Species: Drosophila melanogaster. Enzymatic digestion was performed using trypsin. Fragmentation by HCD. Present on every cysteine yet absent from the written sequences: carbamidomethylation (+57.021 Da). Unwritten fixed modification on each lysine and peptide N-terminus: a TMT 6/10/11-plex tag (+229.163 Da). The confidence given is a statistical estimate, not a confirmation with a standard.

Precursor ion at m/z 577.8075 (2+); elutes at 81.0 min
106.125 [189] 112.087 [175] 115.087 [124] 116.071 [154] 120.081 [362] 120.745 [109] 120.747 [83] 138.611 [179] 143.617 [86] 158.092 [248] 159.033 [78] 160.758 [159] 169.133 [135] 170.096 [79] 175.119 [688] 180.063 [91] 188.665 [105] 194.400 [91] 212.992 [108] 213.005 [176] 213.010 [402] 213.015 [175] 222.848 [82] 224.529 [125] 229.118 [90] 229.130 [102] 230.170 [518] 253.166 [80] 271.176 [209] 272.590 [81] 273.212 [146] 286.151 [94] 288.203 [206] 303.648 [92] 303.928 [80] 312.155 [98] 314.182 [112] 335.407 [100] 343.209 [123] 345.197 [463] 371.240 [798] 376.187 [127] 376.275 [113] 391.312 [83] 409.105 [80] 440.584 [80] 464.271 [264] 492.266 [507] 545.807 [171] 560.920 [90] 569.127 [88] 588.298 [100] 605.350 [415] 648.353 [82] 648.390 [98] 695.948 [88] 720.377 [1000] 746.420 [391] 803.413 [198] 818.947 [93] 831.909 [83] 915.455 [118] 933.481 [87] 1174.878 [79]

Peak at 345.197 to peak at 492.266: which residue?
They sit 147.069 apart, and that matches phenylalanine (F) (residue mass 147.068).

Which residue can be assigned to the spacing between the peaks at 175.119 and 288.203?
gap=113.084; residue=leucine or isoleucine (L/I); residue mass=113.084

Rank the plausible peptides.
DFLDM(ox)LR (almost certain, 98%)

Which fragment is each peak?
y1 +R 175.119
y2 +L 288.203
b1 +D 345.197
b2 +F 492.266
b3 +L 605.350
b4 +D 720.377
y1-NH3 158.092
y2-NH3 271.176
y3-CH4SO 371.240
y6-CH4SO 746.420
b5-CH4SO 803.413
a2 464.271
precursor-CH4SO++ 545.807
int FLD 376.187
R-NH3 immonium 112.087
F immonium 120.081
tag ion 230.170

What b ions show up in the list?
b1, b2, b3 and b4.

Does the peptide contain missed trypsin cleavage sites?
No.

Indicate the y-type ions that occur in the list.
y1 and y2.